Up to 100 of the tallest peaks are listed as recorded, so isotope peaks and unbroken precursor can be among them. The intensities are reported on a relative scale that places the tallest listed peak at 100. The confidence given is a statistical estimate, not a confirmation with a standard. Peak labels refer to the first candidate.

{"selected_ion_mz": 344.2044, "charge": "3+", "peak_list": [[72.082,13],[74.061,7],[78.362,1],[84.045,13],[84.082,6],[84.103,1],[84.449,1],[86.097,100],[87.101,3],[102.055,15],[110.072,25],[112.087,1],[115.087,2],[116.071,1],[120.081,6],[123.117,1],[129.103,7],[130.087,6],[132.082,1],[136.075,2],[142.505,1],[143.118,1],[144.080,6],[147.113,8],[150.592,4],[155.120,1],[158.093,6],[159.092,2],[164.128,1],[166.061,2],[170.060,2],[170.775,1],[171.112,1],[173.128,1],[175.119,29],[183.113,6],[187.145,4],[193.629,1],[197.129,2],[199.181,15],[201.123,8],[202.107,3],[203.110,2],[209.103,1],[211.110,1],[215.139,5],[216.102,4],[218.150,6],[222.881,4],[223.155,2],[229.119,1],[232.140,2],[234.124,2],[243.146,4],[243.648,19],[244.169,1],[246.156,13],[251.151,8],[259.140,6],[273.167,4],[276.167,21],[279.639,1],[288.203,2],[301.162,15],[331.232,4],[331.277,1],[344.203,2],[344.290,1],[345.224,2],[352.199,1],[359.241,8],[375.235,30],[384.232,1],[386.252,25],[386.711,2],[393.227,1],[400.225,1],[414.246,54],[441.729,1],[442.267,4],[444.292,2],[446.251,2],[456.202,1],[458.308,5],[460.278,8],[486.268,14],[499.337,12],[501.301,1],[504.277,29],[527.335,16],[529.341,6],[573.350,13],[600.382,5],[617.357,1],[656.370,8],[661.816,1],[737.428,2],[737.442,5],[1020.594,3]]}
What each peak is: 72.082: immonium V, 74.061: immonium T, 84.045: immonium E-18, 86.097: immonium L/I, 87.101: immonium L/I isotope, 102.055: immonium E, 112.087: immonium R-17, 158.093: y1-17, 173.128: internal-SL-28, 175.119: y1, 183.113: internal-SL-18, 201.123: internal-SL, 211.110: internal-EV-18, 229.119: internal-EV, 259.140: y2-17, 273.167: a2, 276.167: y2, 301.162: b2, 344.203: precursor^3+, 375.235: y3, 386.252: a3, 414.246: b3, 486.268: y4-18, 499.337: a4, 504.277: y4, 527.335: b4, 617.357: y5, 656.370: b5, 737.428: b6-18
Ranking:
* [+57.0215]-RSLLEVTR [likely, 70%]

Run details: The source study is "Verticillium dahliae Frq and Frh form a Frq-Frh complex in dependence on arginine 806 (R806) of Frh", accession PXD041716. Sample source (organism): Verticillium dahliae JR2. Sample details: strain: JR2; material: mycelium; medium: simulated xylem medium; time: 2 days; extract: GFP pull-down eluate. Proteins were cut into peptides with trypsin. These spectra were measured on Q Exactive HF. Fragment peaks have been charge-reduced to 1+ wherever their charge could be determined.